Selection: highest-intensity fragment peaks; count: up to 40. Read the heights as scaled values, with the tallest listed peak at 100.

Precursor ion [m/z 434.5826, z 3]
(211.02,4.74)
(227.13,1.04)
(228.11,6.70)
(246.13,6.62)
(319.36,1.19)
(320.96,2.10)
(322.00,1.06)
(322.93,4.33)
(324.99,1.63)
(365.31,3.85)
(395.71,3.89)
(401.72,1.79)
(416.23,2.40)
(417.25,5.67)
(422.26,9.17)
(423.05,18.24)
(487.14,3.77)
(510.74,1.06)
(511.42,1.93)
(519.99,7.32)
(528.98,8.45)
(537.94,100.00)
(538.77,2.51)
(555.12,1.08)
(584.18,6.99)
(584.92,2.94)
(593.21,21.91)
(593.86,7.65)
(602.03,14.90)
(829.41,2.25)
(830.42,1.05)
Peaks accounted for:
211.02	b2-NH3
228.11	b2
246.13	y2
365.31	y6++
423.05	y7++
487.14	y8++
519.99	b9-H2O++
528.98	b9++ or y9-H2O++
537.94	y9++
593.21	y10-H2O++ or y10-NH3++
602.03	y10++
Candidate: VQTEDIIKEVK (confidence 99%)
Elemental formula: C57H100N14O20
Monoisotopic mass: 1300.7238 Da
Bonds covered: 6 of 10
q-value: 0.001
Order not shown by the fragments: I6-E9, V10-K11

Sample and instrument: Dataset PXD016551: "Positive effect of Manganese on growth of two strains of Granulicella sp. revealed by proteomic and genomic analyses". Material from Granulicella sp. was analysed. Protease used: trypsin. Spectra were recorded on LTQ Orbitrap Velos using CID fragmentation. Fragment tolerance: 0.5 m/z.